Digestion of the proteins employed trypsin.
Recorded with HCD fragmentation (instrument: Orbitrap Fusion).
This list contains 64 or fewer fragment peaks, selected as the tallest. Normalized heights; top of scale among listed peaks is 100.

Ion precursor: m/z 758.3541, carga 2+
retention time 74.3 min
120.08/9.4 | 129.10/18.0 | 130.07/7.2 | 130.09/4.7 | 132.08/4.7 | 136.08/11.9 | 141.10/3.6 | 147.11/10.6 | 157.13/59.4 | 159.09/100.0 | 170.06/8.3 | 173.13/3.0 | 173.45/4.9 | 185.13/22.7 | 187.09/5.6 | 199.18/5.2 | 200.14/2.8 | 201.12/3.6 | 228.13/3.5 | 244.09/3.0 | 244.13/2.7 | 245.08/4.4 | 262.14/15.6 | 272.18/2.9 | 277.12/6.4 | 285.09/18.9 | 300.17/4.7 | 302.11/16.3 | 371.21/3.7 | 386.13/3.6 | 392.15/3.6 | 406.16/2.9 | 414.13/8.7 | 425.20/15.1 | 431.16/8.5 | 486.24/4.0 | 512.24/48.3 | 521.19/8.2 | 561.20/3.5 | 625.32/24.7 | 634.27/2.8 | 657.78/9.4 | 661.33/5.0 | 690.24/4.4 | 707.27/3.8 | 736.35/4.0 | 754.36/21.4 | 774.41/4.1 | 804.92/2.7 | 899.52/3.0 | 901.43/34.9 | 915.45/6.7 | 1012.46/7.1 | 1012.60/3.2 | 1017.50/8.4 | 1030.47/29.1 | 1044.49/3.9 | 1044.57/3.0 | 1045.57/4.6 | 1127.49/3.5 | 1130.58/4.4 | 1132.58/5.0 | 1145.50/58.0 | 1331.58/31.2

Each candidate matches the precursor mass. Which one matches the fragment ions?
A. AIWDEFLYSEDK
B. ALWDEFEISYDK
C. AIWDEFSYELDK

B
Match counts for b and y ions: 10 for A, 13 for B and 10 for C.

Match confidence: confident
Peak labels:
ion	m/z
F immonium	120.08
y(1)-H2O+	129.10
y(1)-NH3+	130.09
Y immonium	136.08
y(1)+	147.11
a(2)+	157.13
W immonium	159.09
internal-IS-CO	173.13
b(2)+	185.13
internal-IS	201.12
y(2)-H2O+	244.13
internal-DE	245.08
y(2)+	262.14
internal-LW-CO	272.18
internal-EF	277.12
internal-LW	300.17
internal-WD	302.11
b(3)+	371.21
internal-DEF	392.15
internal-EFE	406.16
y(3)+	425.20
internal-WDE	431.16
b(4)+	486.24
y(4)+	512.24
internal-DEFE	521.19
y(5)+	625.32
y(10)-NH3++	657.78
y(6)-H2O+	736.35
y(6)+	754.36
y(7)+	901.43
y(8)-H2O+	1012.46
y(8)+	1030.47
y(9)-H2O+	1127.49
y(9)+	1145.50
y(10)+	1331.58
Likely also present: SDLKDQIDEVLDQLNDREK, 3+, precursor 758.38. Ions: y(5)+ 661.33, y(6)+ 774.41, b(8)+ 915.45, y(8)+ 1017.50, b(9)+ 1044.49, y(9)+ 1130.58